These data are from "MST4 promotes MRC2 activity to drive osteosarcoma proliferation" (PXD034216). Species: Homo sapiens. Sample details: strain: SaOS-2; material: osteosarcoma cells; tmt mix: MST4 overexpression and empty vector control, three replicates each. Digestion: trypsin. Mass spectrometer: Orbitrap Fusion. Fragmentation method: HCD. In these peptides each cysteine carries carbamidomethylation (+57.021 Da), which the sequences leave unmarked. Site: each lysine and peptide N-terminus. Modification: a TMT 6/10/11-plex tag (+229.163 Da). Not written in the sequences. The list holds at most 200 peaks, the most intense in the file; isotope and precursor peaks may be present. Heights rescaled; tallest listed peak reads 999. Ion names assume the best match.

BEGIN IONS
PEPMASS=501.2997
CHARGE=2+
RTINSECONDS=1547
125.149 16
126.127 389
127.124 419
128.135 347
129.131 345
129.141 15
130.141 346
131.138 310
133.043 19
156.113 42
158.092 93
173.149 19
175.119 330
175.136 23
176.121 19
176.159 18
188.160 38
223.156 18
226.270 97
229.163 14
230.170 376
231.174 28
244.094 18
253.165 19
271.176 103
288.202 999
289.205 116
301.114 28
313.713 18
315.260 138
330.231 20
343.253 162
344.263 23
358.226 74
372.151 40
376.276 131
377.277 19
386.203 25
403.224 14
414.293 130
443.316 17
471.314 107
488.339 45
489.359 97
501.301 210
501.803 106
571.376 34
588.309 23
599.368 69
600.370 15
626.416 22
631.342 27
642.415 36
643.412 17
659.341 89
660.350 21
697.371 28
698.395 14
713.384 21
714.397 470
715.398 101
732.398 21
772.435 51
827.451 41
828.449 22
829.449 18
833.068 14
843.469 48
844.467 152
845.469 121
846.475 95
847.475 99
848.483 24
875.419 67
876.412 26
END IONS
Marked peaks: 126.127 reporter, 127.124 reporter, 128.135 reporter, 129.131 reporter, 129.141 reporter, 130.141 reporter, 131.138 reporter, 158.092 y1-NH3, 175.119 y1, 176.121 y1 iso1, 230.170 intact tag, 231.174 intact tag iso1, 244.094 QD internal, 271.176 y2-NH3, 288.202 y2, 289.205 y2 iso1, 301.114 GQD internal, 315.260 a1, 343.253 b1, 372.151 AGQD internal, 386.203 y3-NH3, 403.224 y3, 414.293 b2, 443.316 a3, 471.314 b3, 501.301 parent^2, 501.803 parent^2 iso1, 571.376 a4, 588.309 y5, 599.368 b4, 600.370 b4 iso1, 659.341 y6, 660.350 y6 iso1, 697.371 b5-NH3, 714.397 b5, 715.398 b5 iso1
Interpretation: IAGQDLR
Certainty: firm
Lower-ranked matches: n/a
Explained intensity: 78%
Protein's organism: Homo sapiens
Order not fixed by the main ion series: none